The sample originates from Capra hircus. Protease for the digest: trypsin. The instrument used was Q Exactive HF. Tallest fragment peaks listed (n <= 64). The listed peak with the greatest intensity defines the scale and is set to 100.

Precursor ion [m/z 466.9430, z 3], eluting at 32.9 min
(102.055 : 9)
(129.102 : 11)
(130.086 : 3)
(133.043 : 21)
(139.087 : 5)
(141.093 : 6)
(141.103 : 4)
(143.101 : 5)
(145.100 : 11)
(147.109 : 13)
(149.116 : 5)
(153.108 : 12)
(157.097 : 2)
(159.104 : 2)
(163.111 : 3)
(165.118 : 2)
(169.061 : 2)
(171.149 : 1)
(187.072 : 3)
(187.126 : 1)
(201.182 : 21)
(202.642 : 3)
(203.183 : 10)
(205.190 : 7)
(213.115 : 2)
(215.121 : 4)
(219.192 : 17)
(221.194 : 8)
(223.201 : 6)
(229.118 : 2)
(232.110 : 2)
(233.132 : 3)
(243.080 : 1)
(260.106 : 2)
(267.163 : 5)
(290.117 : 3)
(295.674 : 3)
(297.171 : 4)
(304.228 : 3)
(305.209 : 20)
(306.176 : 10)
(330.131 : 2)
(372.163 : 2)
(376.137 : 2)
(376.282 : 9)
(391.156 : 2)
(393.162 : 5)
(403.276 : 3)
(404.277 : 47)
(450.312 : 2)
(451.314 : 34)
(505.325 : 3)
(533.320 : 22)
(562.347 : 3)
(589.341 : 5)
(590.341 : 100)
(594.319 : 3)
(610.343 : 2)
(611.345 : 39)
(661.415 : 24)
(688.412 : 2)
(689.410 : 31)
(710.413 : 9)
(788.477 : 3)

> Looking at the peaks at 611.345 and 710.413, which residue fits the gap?
The two peaks differ by 99.068; this matches valine (V), residue mass 99.068.

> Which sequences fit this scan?
(+304.21)-VEGVVC(+57.02)K(+304.21) (confidence 0.99)

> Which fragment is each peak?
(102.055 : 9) [immonium E]
(129.102 : 11) [internal-GV-CO]
(130.086 : 3) [n/a]
(133.043 : 21) [immonium C(cam)]
(139.087 : 5) [n/a]
(141.093 : 6) [n/a]
(141.103 : 4) [n/a]
(143.101 : 5) [n/a]
(145.100 : 11) [n/a]
(147.109 : 13) [n/a]
(149.116 : 5) [n/a]
(153.108 : 12) [n/a]
(157.097 : 2) [internal-GV]
(159.104 : 2) [n/a]
(163.111 : 3) [n/a]
(165.118 : 2) [n/a]
(169.061 : 2) [internal-EG-H2O]
(171.149 : 1) [n/a]
(187.072 : 3) [internal-EG]
(187.126 : 1) [n/a]
(201.182 : 21) [n/a]
(202.642 : 3) [n/a]
(203.183 : 10) [n/a]
(205.190 : 7) [n/a]
(213.115 : 2) [n/a]
(215.121 : 4) [n/a]
(219.192 : 17) [n/a]
(221.194 : 8) [n/a]
(223.201 : 6) [n/a]
(229.118 : 2) [n/a]
(232.110 : 2) [internal-VC(+57.02)-CO]
(233.132 : 3) [n/a]
(243.080 : 1) [n/a]
(260.106 : 2) [internal-VC(+57.02)]
(267.163 : 5) [n/a]
(290.117 : 3) [n/a]
(295.674 : 3) [n/a]
(297.171 : 4) [n/a]
(304.228 : 3) [n/a]
(305.209 : 20) [intact tag]
(306.176 : 10) [y2^2+]
(330.131 : 2) [n/a]
(372.163 : 2) [n/a]
(376.137 : 2) [n/a]
(376.282 : 9) [a1]
(391.156 : 2) [n/a]
(393.162 : 5) [n/a]
(403.276 : 3) [n/a]
(404.277 : 47) [b1]
(450.312 : 2) [n/a]
(451.314 : 34) [y1]
(505.325 : 3) [a2]
(533.320 : 22) [b2]
(562.347 : 3) [a3]
(589.341 : 5) [n/a]
(590.341 : 100) [b3]
(594.319 : 3) [y2-NH3]
(610.343 : 2) [n/a]
(611.345 : 39) [y2]
(661.415 : 24) [a4]
(688.412 : 2) [n/a]
(689.410 : 31) [b4]
(710.413 : 9) [y3]
(788.477 : 3) [b5]

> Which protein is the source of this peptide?
Retinol binding protein 1 (CRBP1, A0A075VRE8), residues 122 to 128.

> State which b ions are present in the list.
b1, b2, b3, b4 and b5.

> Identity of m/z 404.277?
The peak at m/z 404.277 belongs to b1, i.e. the first residue (V), charge 1+.